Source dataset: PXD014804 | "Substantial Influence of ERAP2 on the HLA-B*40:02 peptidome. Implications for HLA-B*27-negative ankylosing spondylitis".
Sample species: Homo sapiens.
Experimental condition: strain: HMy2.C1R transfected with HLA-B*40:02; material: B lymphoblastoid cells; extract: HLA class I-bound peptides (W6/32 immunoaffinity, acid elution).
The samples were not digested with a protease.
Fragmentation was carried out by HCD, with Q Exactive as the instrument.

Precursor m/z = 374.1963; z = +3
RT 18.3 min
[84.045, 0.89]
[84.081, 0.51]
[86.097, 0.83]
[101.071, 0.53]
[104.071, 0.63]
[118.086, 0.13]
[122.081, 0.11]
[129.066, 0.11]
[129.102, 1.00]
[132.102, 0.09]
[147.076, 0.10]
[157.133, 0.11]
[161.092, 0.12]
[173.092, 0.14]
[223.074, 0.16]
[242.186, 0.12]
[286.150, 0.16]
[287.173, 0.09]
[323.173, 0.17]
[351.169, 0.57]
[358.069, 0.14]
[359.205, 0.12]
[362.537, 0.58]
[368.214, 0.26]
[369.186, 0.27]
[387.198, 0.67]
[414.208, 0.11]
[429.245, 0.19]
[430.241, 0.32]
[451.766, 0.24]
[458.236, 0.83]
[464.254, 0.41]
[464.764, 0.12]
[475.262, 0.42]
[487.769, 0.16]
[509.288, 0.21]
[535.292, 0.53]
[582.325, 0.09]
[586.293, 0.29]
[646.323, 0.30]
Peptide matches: {"RETAQAIKGM(ox)": "99%"}
Modifications: oxidation on M10 | Chemical formula: C45H81N15O16S | Calculated monoisotopic mass: 1119.5706 Da | Share of listed intensity explained: 60% | Cleavages seen: 7 of 9 | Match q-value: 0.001 | Protein's organism: Homo sapiens | Measured neutral mass: 1119.567 Da
What each peak is: immonium E-H2O = 84.045; immonium K-NH3 = 84.081; immonium L/I = 86.097; immonium Q = 101.071; int(TA) = 173.092; y2 = 223.074; int(IK) = 242.186; b2 = 286.150; y3-CH4SO = 287.173; y3 = 351.169; a3 = 359.205; b3-H2O = 369.186; b3 = 387.198; a4 = 430.241; b4 = 458.236; y4 = 464.254; y5 = 535.292; b5 = 586.293; y6-NH3 = 646.323